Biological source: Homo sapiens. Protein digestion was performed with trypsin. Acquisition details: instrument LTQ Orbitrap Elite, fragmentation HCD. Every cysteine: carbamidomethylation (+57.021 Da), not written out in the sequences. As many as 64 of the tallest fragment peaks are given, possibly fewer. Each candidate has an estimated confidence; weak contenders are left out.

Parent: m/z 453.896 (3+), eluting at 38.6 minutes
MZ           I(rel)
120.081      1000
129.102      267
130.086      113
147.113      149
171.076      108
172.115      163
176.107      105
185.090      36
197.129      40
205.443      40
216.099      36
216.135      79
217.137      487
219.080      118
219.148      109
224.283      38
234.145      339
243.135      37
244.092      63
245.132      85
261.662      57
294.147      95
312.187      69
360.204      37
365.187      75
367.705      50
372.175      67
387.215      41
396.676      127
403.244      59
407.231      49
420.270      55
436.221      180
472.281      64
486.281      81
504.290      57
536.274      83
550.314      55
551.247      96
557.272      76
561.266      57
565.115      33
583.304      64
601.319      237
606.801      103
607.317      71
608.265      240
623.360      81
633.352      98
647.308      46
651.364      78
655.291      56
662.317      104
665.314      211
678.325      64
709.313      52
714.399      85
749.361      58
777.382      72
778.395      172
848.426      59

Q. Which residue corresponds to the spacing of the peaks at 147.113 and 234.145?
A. Observed 87.032, residue mass 87.032, matched to serine (S).

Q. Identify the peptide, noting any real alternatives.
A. FVRFTTGDAMSK [firm]

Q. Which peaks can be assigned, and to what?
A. 147.113 [y1] | 234.145 [y2] | 365.187 [y3] | 436.221 [y4] | 551.247 [y5] | 608.265 [y6] | 709.313 [y7] | 557.272 [y10 2+] | 606.801 [y11 2+] | 403.244 [b3] | 550.314 [b4] | 651.364 [b5] | 129.102 [y1-H2O] | 130.086 [y1-NH3] | 216.135 [y2-H2O] | 396.676 [y8-H2O 2+] | 633.352 [b5-H2O] | 367.705 [b6-H2O 2+] | 219.148 [a2] | 623.360 [a5] | 219.080 [int. MS] | 244.092 [int. GDA] | 504.290 [int. VRFT] | 120.081 [imm. F]

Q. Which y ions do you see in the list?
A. y1, y2, y3, y4, y5, y6, y7, y10 and y11.

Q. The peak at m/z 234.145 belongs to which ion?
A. m/z 234.145, ion y2, the last 2 residues (SK), charge 1+.

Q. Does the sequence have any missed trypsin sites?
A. The enzyme failed to cut after R3, giving a count of 1.

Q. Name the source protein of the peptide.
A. Coactosin-like protein (COTL1, Q14019), residues 61 to 72.